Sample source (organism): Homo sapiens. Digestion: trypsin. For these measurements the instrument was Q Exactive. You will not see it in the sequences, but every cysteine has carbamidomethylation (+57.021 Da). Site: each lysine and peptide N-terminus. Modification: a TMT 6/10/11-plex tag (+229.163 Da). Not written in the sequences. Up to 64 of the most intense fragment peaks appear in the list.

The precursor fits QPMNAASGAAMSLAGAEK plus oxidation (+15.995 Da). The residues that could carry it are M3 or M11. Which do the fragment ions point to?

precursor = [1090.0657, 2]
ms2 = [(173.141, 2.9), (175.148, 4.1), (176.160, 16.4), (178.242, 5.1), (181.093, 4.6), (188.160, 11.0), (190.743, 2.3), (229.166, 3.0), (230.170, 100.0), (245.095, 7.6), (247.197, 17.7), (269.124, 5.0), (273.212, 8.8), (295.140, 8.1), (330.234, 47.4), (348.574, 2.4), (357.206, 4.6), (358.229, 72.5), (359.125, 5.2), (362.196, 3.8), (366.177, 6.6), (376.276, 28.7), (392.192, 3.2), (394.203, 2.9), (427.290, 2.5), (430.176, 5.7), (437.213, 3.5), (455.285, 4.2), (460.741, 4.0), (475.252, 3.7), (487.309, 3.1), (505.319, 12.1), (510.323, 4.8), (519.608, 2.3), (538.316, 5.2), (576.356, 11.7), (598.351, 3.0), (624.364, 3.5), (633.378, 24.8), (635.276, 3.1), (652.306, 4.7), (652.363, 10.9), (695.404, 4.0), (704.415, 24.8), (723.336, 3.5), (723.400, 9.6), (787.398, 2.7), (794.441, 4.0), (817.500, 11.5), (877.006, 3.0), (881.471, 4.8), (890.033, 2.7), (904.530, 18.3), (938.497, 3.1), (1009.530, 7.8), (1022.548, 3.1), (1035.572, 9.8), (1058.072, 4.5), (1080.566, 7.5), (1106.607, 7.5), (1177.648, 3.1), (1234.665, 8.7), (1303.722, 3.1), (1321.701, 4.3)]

Putting the modification on M3 matches y8 at 1035.572, y9 at 1106.607 and y11 at 1234.665; putting it on M11 does not. The modification is assigned to M3: QPM[Oxidation]NAASGAAMSLAGAEK.

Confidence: 0.99
Assignments:
376.276	y1
505.319	y2
576.356	y3
633.378	y4
704.415	y5
817.500	y6
904.530	y7
1035.572	y8
1106.607	y9
1177.648	y10
1234.665	y11
1321.701	y12
358.229	b1
455.285	b2
787.398	b5
487.309	y2-H2O
538.316	b3-CH4SO
652.363	b4-CH4SO
723.400	b5-CH4SO
794.441	b6-CH4SO
881.471	b7-CH4SO
938.497	b8-CH4SO
1009.530	b9-CH4SO
1080.566	b10-CH4SO
330.234	a1
427.290	a2
1058.072	parent-CH4SO++
245.095	int. PM[Oxidation]
430.176	int. PM[Oxidation]NA
230.170	intact tag